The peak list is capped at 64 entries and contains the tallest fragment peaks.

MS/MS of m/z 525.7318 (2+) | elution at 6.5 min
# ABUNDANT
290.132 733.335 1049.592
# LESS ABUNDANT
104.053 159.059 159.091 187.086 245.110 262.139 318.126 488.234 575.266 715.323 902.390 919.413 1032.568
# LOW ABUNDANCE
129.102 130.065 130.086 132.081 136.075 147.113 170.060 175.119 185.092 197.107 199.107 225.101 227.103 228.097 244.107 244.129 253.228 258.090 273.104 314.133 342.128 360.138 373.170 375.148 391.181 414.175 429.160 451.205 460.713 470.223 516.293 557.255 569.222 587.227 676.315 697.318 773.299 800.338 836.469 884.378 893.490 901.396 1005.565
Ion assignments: 104.053 imm. M | 129.102 y(1)-H2O | 130.086 y(1)-NH3 | 147.113 y(1) | 159.091 imm. W | 185.092 int. SP | 199.107 int. PE-CO | 227.103 int. PE | 244.107 int. WG | 244.129 y(2)-H2O | 245.110 y(2)-NH3 | 262.139 y(2) | 290.132 a(2) | 314.133 int. SPE | 318.126 b(2) | 342.128 int. PED | 373.170 y(3)-H2O | 375.148 b(3) | 391.181 y(3) | 429.160 int. SPED | 451.205 y(8)-H2O++ | 470.223 y(4)-H2O | 488.234 y(4) | 557.255 y(5)-H2O | 575.266 y(5) | 676.315 y(6) | 715.323 y(7)-H2O | 733.335 y(7) | 901.396 y(8)-H2O | 902.390 y(8)-NH3 | 919.413 y(8)
Call: MWGTSPEDK 99%
Formula: C45H67N11O16S
Backbone bonds with an ion: 8 of 8
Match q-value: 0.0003
Order not fixed by the main ion series: none

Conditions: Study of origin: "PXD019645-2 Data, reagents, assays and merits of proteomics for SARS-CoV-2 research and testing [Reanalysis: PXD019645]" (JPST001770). Protein cleavage by trypsin. Measurements were performed with Orbitrap Fusion Lumos as the instrument.